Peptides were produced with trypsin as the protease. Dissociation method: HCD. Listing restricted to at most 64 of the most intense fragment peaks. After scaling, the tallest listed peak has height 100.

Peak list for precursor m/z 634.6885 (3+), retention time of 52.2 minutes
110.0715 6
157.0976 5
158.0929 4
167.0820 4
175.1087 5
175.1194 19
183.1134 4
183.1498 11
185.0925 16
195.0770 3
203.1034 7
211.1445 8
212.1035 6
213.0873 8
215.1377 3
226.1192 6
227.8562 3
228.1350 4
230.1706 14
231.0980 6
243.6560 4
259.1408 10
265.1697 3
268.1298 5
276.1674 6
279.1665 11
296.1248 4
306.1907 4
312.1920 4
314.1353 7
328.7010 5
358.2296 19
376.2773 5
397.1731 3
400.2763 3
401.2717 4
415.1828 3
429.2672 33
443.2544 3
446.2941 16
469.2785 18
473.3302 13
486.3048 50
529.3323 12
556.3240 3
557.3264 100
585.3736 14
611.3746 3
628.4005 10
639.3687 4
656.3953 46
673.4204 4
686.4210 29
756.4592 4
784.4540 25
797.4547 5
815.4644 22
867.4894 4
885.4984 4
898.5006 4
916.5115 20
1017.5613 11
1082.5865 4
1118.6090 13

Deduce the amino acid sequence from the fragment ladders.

The precursor, m/z 634.6885 with charge state 3+, has neutral mass 1901.044 Da.

y ions read from the C-terminal end; the starting point is water plus a proton (19.018):
y1 175.1194: +156.1016 = R
y2 276.1674: +101.0480 = T
y4 486.3048: +210.1374 = a gap that could be L/I + P
y5 585.3736: +99.0688 = V
y6 686.4210: +101.0474 = T
y7 815.4644: +129.0434 = E
y8 916.5115: +101.0471 = T
y9 1017.5613: +101.0498 = T
y10 1118.6090: +101.0477 = T
Delta (MH+ - last y): 783.44 = an open gap

b ions: N-terminus first, starting mass one proton (1.007):
b1 358.2296: +357.2223 = Q with the terminal +229.16
b2 429.2672: +71.0376 = A
b3 557.3264: +128.0592 = Q
b4 656.3953: +99.0689 = V
b5 784.4540: +128.0587 = Q
b6 885.4984: +101.0444 = T

Partial sequence: [TMT6plex]-QAQVQTTTETV(210.1374 Da)TR.

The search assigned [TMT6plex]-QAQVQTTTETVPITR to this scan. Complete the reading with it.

PI weighs 210.137, for the gap of 210.1374.
Whole peptide: calculated 1901.042 Da, measured 1901.044.

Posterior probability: 0.99
Identified fragments: 158.0929 (y1-NH3); 175.1087 (TT-CO internal); 175.1194 (y1); 183.1498 (PI-CO internal); 185.0925 (TT-H2O internal); 203.1034 (TT internal); 211.1445 (PI internal); 213.0873 (TE-H2O internal); 215.1377 (IT internal); 228.1350 (QV internal); 230.1706 (tag ion); 231.0980 (TE internal); 243.6560 (y4++); 259.1408 (y2-NH3); 276.1674 (y2); 312.1920 (PIT internal); 358.2296 (b1); 401.2717 (a2); 429.2672 (b2); 469.2785 (y4-NH3); 486.3048 (y4); 529.3323 (a3); 557.3264 (b3); 585.3736 (y5); 628.4005 (a4); 639.3687 (b4-NH3); 656.3953 (b4); 686.4210 (y6); 756.4592 (a5); 784.4540 (b5); 797.4547 (y7-H2O); 815.4644 (y7); 867.4894 (b6-H2O); 885.4984 (b6); 898.5006 (y8-H2O); 916.5115 (y8); 1017.5613 (y9); 1118.6090 (y10)